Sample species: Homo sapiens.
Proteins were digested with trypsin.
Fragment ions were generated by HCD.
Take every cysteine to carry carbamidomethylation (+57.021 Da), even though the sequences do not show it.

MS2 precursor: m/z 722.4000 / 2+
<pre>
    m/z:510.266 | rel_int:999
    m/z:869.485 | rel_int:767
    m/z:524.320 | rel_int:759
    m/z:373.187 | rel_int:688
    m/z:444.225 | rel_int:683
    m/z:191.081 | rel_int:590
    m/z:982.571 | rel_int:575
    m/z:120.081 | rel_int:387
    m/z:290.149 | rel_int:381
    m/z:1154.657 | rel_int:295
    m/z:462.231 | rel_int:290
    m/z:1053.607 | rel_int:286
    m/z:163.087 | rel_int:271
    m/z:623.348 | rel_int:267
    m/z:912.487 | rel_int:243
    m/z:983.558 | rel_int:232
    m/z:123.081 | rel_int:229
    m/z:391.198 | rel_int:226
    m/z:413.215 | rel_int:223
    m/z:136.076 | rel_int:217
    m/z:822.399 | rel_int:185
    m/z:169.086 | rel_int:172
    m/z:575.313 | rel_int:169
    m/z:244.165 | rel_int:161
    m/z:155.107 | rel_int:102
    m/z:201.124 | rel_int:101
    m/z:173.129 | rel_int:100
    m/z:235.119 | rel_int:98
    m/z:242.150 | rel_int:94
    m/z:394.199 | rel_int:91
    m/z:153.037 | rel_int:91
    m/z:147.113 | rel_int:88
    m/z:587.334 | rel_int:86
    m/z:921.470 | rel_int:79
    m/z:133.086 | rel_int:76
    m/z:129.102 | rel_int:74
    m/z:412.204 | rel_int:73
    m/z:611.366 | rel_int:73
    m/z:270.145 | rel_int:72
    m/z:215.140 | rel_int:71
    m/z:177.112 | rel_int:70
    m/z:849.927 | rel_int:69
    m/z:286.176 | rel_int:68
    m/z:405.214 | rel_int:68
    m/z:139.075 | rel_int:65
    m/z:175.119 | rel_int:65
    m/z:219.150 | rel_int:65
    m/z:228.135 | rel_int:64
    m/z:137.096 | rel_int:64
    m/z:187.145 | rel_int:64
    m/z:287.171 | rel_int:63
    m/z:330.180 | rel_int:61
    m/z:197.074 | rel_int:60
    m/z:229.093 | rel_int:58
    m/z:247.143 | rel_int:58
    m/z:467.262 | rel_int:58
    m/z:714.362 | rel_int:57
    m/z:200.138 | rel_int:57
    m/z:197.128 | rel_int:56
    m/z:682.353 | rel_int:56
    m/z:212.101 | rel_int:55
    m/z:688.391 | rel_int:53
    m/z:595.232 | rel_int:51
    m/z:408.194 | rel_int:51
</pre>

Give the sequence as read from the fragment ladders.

The 2+ precursor at m/z 722.4000 corresponds to a neutral mass of 1442.785 Da.

y fragments, read from the C-terminus, starting with one water and one proton (19.018):
y1 147.113: +128.095 = K
y3 413.215: +266.102 = possibly E + H
y4 510.266: +97.051 = P
y5 623.348: +113.082 = L/I
y7 869.485: +246.137 = possibly F + V
y8 982.571: +113.086 = L/I
y9 1053.607: +71.036 = A
y10 1154.657: +101.050 = T
What is left from the last y ion to MH+: 289.14 = an unresolved gap

b ions: N-terminus first, starting mass one proton (1.007):
b1 191.081: +190.074 = F with the terminal +43.01
b2 290.149: +99.068 = V
b3 391.198: +101.049 = T
b4 462.231: +71.033 = A
b5 575.313: +113.082 = L/I

What the steps support is [+43.0058]-FVTAL[246.137]LP[266.102]K; they leave the rest open. L = Leu or Ile.

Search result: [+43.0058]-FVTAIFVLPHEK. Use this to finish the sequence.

246.137 = FV (calculated 246.137)
266.102 = HE (calculated 266.102)
Whole peptide: calculated 1442.792 Da, measured 1442.785.

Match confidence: confident, 99%
Fragment assignments:
- y1, 147.113
- y3, 413.215
- y4, 510.266
- y5, 623.348
- y7, 869.485
- y8, 982.571
- y9, 1053.607
- y10, 1154.657
- b1, 191.081
- b2, 290.149
- b3, 391.198
- b4, 462.231
- b5, 575.313
- y1-H2O, 129.102
- b3-H2O, 373.187
- b4-H2O, 444.225
- a1, 163.087
- int VT-CO, 173.129
- int VT, 201.124
- int FV-CO, 219.150
- int PH, 235.119
- int FV, 247.143
- int TAI, 286.176
- imm(F), 120.081